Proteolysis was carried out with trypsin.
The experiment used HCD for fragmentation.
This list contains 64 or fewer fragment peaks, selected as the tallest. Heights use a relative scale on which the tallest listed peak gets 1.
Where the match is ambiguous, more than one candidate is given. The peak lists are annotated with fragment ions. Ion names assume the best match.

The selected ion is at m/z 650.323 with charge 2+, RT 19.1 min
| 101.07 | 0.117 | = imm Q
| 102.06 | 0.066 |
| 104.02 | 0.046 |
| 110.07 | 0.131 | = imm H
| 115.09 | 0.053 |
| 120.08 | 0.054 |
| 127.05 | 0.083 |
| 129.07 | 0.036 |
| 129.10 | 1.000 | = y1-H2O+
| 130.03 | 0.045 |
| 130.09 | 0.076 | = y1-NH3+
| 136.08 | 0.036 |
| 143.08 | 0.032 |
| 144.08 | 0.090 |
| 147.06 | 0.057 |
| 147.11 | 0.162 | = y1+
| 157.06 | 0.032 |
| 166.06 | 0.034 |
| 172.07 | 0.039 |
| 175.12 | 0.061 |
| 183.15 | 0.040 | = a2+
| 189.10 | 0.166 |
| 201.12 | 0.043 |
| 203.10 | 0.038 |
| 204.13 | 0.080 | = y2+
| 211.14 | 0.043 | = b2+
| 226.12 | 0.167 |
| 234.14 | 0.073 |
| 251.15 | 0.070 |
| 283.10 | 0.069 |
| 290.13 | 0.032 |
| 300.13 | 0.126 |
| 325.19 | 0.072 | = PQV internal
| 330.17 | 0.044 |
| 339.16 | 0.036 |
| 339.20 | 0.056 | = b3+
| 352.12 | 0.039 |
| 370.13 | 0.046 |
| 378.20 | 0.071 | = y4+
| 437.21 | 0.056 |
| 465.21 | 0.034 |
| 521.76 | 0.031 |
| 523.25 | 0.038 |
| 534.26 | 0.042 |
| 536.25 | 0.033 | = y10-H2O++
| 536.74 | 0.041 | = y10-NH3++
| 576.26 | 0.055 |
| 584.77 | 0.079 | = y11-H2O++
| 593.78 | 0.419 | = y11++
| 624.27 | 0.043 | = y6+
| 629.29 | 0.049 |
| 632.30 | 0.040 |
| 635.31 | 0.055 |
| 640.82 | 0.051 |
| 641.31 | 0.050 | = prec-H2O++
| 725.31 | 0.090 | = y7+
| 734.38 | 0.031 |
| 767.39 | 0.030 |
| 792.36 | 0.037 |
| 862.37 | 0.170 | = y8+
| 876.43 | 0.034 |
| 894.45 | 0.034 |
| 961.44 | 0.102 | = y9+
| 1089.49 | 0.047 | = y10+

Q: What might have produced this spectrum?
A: IPQVHTMDSSGK
Assignment confidence: 99%

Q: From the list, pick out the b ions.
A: b2 and b3.

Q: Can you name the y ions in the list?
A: y1, y2, y4, y6, y7, y8, y9, y10 and y11.